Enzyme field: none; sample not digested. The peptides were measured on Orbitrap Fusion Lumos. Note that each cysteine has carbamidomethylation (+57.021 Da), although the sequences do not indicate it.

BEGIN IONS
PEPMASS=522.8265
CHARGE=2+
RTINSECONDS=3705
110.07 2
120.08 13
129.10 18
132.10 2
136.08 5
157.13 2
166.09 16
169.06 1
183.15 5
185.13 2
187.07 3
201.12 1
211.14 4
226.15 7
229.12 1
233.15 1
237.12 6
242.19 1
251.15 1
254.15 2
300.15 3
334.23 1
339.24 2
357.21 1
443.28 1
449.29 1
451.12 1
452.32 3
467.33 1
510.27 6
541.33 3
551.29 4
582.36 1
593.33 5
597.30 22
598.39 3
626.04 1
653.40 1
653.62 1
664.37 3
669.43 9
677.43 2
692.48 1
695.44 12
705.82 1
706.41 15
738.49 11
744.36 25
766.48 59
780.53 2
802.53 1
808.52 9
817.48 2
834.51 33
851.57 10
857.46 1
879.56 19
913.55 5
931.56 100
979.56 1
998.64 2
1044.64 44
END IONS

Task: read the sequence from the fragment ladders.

With a charge of 2+, the precursor at m/z 522.8265 amounts to 1043.638 Da as a neutral molecule.

y series, read from the C-terminus, beginning at water plus a proton (19.018):
y1 166.09: +147.07 = F
y2 237.12: +71.03 = A
y ion 593.33: +356.21 = a stretch that the mass alone does not identify
y ion 706.41: +113.08 = L/I
y ion 834.51: +128.10 = K
y ion 931.56: +97.05 = P
Step from the last y ion to MH+: 113.09 = L/I

We read the b series from the N-terminus, starting from a proton (1.007):
b2 211.14: +210.13 = possibly L/I + P (order not shown)
b3 339.24: +128.10 = K
b4 452.32: +113.08 = L/I
b6 695.44: +243.12 = possibly D + K, or G + W, or R + S (order not shown)
b7 808.52: +113.08 = L/I
b8 879.56: +71.04 = A
MH+ minus water minus the last b ion: 147.08 = F

So far the sequence reads LPKL[243.12 Da]LAF, with masses in place of the unread parts. L is written for L/I.

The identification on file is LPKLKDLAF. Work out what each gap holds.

Gap 243.12 -> KD (243.122)
Its calculated mass is 1043.638 Da, and the precursor gives 1043.638.

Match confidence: firm
Interpreted peaks: 931.56 is y8, 1044.64 is p, 834.51 is y7, 879.56 is b8, 166.09 is y1, 706.41 is y6, 120.08 is F immonium, 695.44 is b6, 851.57 is a8, 808.52 is b7, 226.15 is PK internal, 237.12 is y2, 913.55 is y8-H2O, 593.33 is y5, 183.15 is a2, 211.14 is b2, 452.32 is b4, 300.15 is DLA internal, 339.24 is b3, 157.13 is LA-CO internal, 780.53 is a7, 677.43 is b6-H2O, 817.48 is y7-NH3, 185.13 is LA internal, 582.36 is PKLKD internal, 201.12 is DL-CO internal, 229.12 is DL internal, 357.21 is LKD internal, 467.33 is PKLK internal, 242.19 is KL internal